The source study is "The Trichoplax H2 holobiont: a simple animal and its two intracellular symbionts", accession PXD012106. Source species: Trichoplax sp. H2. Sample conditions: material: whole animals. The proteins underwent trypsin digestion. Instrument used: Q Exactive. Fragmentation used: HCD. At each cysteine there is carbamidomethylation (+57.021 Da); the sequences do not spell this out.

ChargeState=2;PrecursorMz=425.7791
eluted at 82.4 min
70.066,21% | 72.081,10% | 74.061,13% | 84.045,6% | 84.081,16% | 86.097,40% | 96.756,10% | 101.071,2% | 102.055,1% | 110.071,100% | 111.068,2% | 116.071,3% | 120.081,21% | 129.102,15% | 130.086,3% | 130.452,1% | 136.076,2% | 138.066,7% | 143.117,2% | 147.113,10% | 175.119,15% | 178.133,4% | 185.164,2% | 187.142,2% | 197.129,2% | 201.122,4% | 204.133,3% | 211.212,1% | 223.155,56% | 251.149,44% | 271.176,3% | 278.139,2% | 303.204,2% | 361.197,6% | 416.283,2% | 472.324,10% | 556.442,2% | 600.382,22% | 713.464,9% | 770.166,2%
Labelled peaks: 110.071 -> H immonium, 223.155 -> a2+, 251.149 -> b2+, 86.097 -> L/I immonium, 84.081 -> K-NH3 immonium, 129.102 -> y1-H2O+, 147.113 -> y1+, 72.081 -> V immonium, 130.086 -> y1-NH3+, 204.133 -> y2+
Interpretation: HLIVLAGK, probability 75%
Observed mass: 849.544 Da